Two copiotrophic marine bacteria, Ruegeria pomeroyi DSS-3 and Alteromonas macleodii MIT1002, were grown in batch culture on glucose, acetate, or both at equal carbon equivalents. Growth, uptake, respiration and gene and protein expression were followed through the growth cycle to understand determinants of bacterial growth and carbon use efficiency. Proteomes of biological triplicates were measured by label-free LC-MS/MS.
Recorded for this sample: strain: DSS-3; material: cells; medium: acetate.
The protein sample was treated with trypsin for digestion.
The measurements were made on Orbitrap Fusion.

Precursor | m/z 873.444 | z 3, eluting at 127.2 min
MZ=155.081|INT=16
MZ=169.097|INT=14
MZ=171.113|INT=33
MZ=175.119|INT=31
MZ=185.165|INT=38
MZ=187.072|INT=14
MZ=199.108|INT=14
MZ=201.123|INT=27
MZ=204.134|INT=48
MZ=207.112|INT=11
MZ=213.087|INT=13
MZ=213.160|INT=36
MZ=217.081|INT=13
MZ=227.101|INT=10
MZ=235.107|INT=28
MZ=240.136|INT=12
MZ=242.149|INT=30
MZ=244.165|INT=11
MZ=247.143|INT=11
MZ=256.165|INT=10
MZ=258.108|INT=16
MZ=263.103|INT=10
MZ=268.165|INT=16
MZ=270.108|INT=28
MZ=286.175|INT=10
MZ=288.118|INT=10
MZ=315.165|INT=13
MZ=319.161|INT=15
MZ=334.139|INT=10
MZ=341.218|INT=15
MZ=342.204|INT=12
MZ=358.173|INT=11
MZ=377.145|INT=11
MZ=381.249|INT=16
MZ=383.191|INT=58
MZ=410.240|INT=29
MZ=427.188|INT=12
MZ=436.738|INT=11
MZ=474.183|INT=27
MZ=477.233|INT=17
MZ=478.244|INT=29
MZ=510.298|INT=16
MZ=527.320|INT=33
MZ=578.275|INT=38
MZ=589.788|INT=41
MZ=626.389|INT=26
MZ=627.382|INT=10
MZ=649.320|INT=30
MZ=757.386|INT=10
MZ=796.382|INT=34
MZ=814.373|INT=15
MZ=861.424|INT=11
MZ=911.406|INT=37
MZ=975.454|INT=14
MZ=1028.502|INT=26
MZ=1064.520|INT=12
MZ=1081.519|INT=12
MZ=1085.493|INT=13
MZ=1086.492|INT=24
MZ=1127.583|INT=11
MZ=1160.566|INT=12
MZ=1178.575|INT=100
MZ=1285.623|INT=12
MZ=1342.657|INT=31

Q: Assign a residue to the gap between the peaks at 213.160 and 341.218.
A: The residue mass of glutamine (Q) is 128.059, which matches the gap of 128.058.

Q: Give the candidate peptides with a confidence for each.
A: VLQSVVIEVTDAADPGLDFATTGN(+0.98)GK (firm)

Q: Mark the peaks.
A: int PG (155.081); int GL (171.113); a2 (185.165); int DA (187.072); int VT (201.123); y2 (204.134); int DP (213.087); b2 (213.160); int TD (217.081); int DF-CO (235.107); int LQ (242.149); int DAA (258.108); int DF (263.103); int PGL (268.165); int DPG (270.108); int SVV (286.175); int TDA (288.118); int QSV (315.165); y3 (319.161); int DFA (334.139); b3 (341.218); int VIE (342.204); y4-H2O (358.173); int DPGL (383.191); b4-H2O (410.240); y5 (477.233); b5-NH3 (510.298); b5 (527.320); y6 (578.275); y12++ (589.788); b6 (626.389); y7 (649.320); y8 (796.382); y9 (911.406); y11 (1081.519); y12-H2O (1160.566); y12 (1178.575)

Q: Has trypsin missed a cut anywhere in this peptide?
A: Missed sites: 0.